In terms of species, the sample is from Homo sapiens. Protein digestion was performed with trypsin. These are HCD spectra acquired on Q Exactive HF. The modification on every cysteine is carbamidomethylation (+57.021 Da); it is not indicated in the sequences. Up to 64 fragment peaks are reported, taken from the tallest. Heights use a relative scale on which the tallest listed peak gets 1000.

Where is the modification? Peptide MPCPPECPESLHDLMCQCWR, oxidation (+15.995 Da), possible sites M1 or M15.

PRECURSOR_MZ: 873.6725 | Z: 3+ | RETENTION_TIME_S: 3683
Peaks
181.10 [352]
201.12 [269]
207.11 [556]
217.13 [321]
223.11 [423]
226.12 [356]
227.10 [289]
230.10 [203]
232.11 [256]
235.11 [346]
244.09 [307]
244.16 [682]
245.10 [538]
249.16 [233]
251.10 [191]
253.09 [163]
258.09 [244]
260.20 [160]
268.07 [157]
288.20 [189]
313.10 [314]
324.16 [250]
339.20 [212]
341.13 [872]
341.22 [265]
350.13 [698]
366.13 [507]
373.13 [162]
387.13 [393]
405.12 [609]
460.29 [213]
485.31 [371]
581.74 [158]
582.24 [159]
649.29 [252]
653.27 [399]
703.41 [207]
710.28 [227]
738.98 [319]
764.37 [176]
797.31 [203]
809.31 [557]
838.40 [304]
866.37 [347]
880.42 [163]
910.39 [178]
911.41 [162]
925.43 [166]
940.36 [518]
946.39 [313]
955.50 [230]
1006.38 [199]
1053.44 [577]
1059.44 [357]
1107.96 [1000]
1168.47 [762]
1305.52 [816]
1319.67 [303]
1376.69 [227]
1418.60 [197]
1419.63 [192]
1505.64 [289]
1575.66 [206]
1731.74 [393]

There is a fit between y17(2+) at 1107.96, y8 at 1168.47 and y9 at 1305.52 and M1, and none between y17(2+) at 1107.96, y8 at 1168.47 and y9 at 1305.52 and M15. The modification resides on M1; written in full, M[+15.9949]PCPPECPESLHDLMCQCWR.

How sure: 90%
Fragment assignments: 181.10 b2-64 | 245.10 b2 | 324.16 internal PPE | 341.13 b3-64 | 387.13 internal PEC | 405.12 b3 | 649.29 y4 | 653.27 y9(2+) | 710.28 internal PPECPE | 738.98 y17(3+) | 809.31 y5 | 866.37 y13(2+) | 940.36 y6 | 946.39 y14(2+) | 1053.44 y7 | 1059.44 y16(2+) | 1107.96 y17(2+) | 1168.47 y8 | 1305.52 y9 | 1418.60 y10 | 1505.64 y11 | 1731.74 y13